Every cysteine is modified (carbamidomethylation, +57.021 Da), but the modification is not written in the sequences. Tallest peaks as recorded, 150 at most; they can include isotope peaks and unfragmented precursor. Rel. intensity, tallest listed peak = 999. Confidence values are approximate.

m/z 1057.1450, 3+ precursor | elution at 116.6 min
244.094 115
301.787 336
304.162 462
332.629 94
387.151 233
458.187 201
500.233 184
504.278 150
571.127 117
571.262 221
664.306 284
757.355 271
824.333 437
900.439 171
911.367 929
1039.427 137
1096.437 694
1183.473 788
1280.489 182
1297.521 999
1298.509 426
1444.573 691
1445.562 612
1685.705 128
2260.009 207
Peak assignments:
304.162,y(2) +ER
504.278,y(4) +SI
664.306,y(5) +C
824.333,y(6) +C
911.367,y(7) +S
1039.427,y(8) +Q
1096.437,y(9) +G
1183.473,y(10) +S
1297.521,y(11) +N
1444.573,y(12) +F
1685.705,y(15) +GAL
387.151,b(4)
500.233,b(5) +I
571.262,b(6) +A
757.355,b(7) +W
1280.489,y(11)-NH3
Interpretation: GDVDIAWAAEEIVDGALFNSGQSCCSIER
Conf.: firm, 99%
Modifications: only the fixed ones; Calculated monoisotopic mass: 3168.4128 Da; Precursor mass error: +0.1 ppm; Share of listed intensity explained: 75%; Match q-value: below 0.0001; Taxon: Sordaria macrospora; Precursor neutral mass: 3168.413 Da

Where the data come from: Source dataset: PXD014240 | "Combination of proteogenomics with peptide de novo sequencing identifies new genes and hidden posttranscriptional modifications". Taxon: Sordaria macrospora. The proteins underwent trypsin digestion.